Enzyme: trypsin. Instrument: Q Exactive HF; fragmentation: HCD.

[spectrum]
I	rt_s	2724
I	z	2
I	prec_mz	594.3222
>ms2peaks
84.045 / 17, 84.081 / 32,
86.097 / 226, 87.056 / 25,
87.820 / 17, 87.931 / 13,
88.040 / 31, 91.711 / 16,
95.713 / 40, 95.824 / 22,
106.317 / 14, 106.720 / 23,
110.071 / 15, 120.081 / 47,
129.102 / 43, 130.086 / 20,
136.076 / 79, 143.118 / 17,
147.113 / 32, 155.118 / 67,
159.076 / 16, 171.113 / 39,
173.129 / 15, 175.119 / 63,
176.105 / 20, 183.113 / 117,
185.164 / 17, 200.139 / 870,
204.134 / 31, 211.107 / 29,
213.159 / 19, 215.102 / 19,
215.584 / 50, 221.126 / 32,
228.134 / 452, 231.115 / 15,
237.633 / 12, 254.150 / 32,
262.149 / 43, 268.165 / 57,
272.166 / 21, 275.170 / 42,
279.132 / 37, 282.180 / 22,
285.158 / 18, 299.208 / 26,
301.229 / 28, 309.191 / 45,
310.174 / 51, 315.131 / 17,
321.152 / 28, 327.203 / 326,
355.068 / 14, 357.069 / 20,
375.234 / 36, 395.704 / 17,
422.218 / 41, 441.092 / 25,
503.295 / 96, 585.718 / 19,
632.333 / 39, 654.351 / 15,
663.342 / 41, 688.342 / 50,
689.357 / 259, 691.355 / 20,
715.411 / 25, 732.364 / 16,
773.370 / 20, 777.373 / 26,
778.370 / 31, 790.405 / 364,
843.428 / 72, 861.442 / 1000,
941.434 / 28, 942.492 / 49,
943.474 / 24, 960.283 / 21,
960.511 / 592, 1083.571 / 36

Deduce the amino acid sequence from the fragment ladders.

The precursor, m/z 594.3222 with charge state 2+, has neutral mass 1186.630 Da.

The y-ion series, read from the C-terminus, with a start of 19.018 (water plus a proton):
y1 175.119: +156.101 = R
y2 262.149: +87.030 = S
y3 375.234: +113.085 = L/I
y4 503.295: +128.061 = Q
y5 632.333: +129.038 = E
y6 689.357: +57.024 = G
y7 790.405: +101.048 = T
y8 861.442: +71.037 = A
y9 960.511: +99.069 = V
What is left from the last y ion to MH+: 227.13 = maybe A + R, or L/I + N, or Q + V; order not shown

Reading the b ions from the N-terminus, with a proton (1.007) as the start:
b2 228.134: +227.127 = maybe A + R, or L/I + N, or Q + V; order not shown
b3 327.203: +99.069 = V

Putting the steps together: (227.127 Da)VATGEQLSR. This is not a full sequence. I and L are not distinguished.

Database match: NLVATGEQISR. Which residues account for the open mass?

Gap 227.127 -> NL (227.127)
Total: 1186.631 Da calculated, 1186.630 Da from the precursor.

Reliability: almost certain
Assignments: 84.045 immonium E-H2O; 86.097 immonium L/I; 87.056 a1; 143.118 int. VA-CO; 159.076 int. TG; 171.113 int. VA; 175.119 y1; 185.164 int. LV-CO; 200.139 a2; 211.107 b2-NH3; 213.159 int. LV; 228.134 b2; 262.149 y2; 299.208 a3; 309.191 b3-H2O; 310.174 b3-NH3; 315.131 int. GEQ; 327.203 b3; 375.234 y3; 395.704 y7^2; 422.218 y8-H2O^2; 503.295 y4; 632.333 y5; 689.357 y6; 790.405 y7; 843.428 y8-H2O; 861.442 y8; 942.492 y9-H2O; 960.511 y9